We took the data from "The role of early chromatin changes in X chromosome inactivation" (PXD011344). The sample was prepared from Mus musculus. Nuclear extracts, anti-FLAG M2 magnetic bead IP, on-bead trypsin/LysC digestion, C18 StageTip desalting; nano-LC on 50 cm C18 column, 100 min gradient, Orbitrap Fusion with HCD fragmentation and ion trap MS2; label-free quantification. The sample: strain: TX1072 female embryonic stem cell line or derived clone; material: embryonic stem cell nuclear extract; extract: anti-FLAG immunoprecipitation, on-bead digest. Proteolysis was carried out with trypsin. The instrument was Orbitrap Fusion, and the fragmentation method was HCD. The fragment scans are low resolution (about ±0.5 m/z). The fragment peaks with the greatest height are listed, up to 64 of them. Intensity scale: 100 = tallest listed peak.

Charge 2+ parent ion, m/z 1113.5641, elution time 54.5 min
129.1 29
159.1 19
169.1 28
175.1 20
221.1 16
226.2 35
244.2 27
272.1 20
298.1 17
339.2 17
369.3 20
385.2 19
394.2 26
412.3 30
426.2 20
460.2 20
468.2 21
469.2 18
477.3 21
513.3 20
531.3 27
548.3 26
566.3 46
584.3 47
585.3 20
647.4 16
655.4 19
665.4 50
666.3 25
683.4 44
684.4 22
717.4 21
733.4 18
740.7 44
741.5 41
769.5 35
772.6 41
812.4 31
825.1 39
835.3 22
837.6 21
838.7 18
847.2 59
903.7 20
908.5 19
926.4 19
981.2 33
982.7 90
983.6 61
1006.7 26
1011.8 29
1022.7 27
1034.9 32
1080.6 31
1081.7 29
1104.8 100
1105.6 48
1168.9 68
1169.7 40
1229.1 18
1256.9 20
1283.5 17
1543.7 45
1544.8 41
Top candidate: SAGPVTAVPYDDKIFYNSGPK
Probability correct: 0.90
Not ruled out: none found
Modified residues: none; Chemical formula: C102H152N24O32; Theoretical neutral mass: 2225.1004 Da; Precursor mass error: +5.9 ppm; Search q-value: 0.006; Protein's organism: Mus musculus; Neutral mass: 2225.114 Da; Residues whose order the peaks leave open: S1-A2, G3-V5, P9-Y10, D11-I14, Y16-G19, P20-K21
What each peak is:
- y1-H2O, 129.1
- b2, 159.1
- y2-H2O, 226.2
- y2, 244.2
- b5-H2O, 394.2
- b5, 412.3
- b6, 513.3
- b7-H2O, 566.3
- b7, 584.3
- b7 iso1, 585.3
- y6-H2O, 647.4
- a8, 655.4
- y6, 665.4
- y6 iso1, 666.3
- b8, 683.4
- b8 iso1, 684.4
- y13^2+, 772.6
- y7, 812.4
- y19^2+, 1034.9
- p-H2O^2+, 1104.8
- y11, 1283.5
- y13, 1543.7
- y13 iso1, 1544.8